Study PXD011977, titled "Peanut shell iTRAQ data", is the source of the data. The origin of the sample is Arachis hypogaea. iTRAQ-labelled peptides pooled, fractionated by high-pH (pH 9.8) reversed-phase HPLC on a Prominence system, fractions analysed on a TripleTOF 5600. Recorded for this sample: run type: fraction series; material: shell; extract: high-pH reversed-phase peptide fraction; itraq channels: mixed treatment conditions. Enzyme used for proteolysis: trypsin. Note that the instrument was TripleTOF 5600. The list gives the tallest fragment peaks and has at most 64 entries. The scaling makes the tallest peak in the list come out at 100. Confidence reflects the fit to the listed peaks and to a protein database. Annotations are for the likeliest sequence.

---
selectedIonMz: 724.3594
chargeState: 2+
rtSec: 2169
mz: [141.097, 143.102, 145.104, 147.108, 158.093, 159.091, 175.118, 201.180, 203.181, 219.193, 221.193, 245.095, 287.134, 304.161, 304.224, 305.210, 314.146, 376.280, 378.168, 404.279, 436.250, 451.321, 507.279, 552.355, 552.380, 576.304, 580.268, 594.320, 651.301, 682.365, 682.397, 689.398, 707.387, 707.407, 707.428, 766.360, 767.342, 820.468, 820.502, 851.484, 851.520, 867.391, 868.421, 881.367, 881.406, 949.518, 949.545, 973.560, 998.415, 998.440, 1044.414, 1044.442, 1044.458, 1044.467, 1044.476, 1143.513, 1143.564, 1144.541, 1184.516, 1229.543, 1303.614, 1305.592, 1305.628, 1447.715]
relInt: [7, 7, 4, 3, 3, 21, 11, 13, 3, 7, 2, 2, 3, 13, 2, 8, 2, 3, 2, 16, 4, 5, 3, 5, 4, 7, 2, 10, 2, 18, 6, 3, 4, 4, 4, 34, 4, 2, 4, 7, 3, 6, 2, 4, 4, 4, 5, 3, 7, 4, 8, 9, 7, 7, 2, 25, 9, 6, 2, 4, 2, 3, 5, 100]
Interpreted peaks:
175.118 → y1 +R
304.161 → y2 +E
580.268 → y4 +FE
766.360 → y5 +W
881.367 → y6 +D
1044.442 → y7 +Y
404.279 → b1 +[+304.2054]-V
682.365 → b3 +YD
1144.541 → b6 +WFE
158.093 → y1-NH3
287.134 → y2-NH3
376.280 → a1
1447.715 → p
159.091 → imm W
305.210 → tag ion
Call: [+304.2054]-VYDWFEER (99%)
Formula: C61[13C]7H94N15[15N]O19 | Backbone bonds with an ion: 6 of 7 | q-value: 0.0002 | Precursor neutral mass: 1446.704 Da